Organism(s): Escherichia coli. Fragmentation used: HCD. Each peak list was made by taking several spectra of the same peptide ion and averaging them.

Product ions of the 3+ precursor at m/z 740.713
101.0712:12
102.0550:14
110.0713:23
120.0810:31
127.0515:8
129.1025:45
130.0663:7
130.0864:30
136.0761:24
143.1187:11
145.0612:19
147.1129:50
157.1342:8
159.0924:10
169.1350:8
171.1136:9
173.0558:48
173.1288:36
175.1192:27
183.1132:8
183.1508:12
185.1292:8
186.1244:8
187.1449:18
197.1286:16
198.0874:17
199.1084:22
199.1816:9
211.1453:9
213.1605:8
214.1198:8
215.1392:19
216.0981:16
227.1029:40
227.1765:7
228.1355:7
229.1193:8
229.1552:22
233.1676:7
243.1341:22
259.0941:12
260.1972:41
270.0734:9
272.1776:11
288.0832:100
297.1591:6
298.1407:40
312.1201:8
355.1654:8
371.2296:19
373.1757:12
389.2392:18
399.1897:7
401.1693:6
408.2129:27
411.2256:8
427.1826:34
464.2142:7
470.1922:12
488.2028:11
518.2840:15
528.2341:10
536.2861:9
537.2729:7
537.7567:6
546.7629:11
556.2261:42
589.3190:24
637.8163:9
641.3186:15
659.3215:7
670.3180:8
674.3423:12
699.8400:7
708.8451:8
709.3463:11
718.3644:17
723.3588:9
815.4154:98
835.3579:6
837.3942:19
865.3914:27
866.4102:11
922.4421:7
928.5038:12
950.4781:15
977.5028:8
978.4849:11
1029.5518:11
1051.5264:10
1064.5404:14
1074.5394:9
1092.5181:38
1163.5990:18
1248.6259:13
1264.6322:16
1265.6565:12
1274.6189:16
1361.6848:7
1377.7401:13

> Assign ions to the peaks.
147.1129 is y1, 260.1972 is y2, 389.2392 is y3, 518.2840 is y4, 589.3190 is y5, 718.3644 is y6, 815.4154 is y7, 408.2129 is y7++, 928.5038 is y8, 1029.5518 is y9, 173.0558 is b2, 288.0832 is b3, 401.1693 is b4, 488.2028 is b5, 865.3914 is b8, 978.4849 is b9, 1092.5181 is b10, 129.1025 is y1-H2O, 130.0864 is y1-NH3, 371.2296 is y3-H2O, 270.0734 is b3-H2O, 470.1922 is b5-H2O, 1274.6189 is b12-H2O, 145.0612 is a2, 373.1757 is a4, 837.3942 is a8, 950.4781 is a9, 298.1407 is int(PEA), 411.2256 is int(LPEA), 427.1826 is int(PEAE), 556.2261 is int(PEAEE), 102.0550 is E immonium

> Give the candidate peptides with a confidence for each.
1) DGDISILELNVTLPEAEELK with a sodium ion in place of a proton (+21.982 Da); the site is not settled, 0.99

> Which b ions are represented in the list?
b2, b3, b4, b5, b8, b9 and b10.